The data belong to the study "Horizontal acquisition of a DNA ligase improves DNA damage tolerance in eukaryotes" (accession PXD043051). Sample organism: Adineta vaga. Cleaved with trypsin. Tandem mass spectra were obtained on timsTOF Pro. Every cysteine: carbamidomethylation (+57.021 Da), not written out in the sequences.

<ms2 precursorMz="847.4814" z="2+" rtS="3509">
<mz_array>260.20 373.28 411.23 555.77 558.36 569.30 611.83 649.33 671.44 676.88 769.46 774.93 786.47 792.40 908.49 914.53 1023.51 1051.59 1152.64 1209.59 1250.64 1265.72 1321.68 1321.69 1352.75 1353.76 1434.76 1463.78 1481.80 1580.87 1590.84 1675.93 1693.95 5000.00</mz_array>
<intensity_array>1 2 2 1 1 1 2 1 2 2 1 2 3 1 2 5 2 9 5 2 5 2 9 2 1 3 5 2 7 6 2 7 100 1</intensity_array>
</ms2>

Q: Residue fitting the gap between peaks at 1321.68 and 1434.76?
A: Here the gap is 113.08, a match for leucine or isoleucine (L/I) with its residue mass of 113.08.

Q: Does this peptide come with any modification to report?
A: The answer is no.

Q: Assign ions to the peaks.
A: 260.20 [y2 +LK]; 373.28 [y3 +L]; 558.36 [y5 +NA]; 671.44 [y6 +I]; 786.47 [y7 +D]; 914.53 [y8 +Q]; 1051.59 [y9 +H]; 1152.64 [y10 +T]; 1265.72 [y11 +L]; 1352.75 [y12 +S]; 676.88 [y12^2]; 1481.80 [y13 +E]; 1580.87 [y14 +V]; 908.49 [b8]; 1023.51 [b9 +D]; 1250.64 [b11 +IN]; 1321.68 [b12 +A]; 1434.76 [b13 +L]; 1463.78 [y13-18]; 1693.95 [prec]

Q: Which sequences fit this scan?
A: IVESLTHQDINALLK
Conf.: 99%

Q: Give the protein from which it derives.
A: Uncharacterized protein (XAT740_LOCUS1469, A0A813QRN9, Adineta ricciae), residues 755 to 769; it is shared, with other genes numbering 10.